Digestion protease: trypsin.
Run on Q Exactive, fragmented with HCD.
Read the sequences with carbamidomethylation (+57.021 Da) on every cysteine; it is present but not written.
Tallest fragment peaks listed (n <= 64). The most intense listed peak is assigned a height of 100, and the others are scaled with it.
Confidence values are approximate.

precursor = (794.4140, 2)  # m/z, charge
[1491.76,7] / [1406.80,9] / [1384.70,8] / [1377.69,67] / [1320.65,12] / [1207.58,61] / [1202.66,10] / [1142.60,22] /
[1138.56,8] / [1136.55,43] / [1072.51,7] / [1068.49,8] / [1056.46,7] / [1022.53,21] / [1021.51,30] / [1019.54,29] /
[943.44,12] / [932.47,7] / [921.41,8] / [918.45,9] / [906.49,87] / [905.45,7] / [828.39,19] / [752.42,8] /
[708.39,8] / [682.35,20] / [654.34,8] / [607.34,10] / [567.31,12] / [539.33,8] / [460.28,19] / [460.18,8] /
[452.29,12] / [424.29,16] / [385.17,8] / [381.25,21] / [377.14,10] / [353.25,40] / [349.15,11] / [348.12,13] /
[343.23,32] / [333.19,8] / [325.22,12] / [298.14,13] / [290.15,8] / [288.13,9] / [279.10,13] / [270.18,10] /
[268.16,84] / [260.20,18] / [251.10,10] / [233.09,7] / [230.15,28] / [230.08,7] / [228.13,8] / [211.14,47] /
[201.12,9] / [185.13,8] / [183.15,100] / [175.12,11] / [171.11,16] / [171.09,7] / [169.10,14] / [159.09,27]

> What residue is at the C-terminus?
Lysine [K].

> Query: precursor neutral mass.
1586.813 Da, from (m/z − 1.00728) × 2.

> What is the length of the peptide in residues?
Residues: 15.

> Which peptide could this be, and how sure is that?
PLGLADDPTTFAELK
Confidence in the match: 0.99

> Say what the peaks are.
a2: 183.15
y8: 906.49
b3: 268.16
y13: 1377.69
y11: 1207.58
b2: 211.14
y10: 1136.55
a4: 353.25
y9: 1021.51
b4: 381.25
b7: 682.35
y4: 460.28
y2: 260.20
a5: 424.29
internal LG: 171.11
y12: 1320.65
b5: 452.29
b6: 567.31
y5: 607.34
a7: 654.34
y6: 708.39
internal LA: 185.13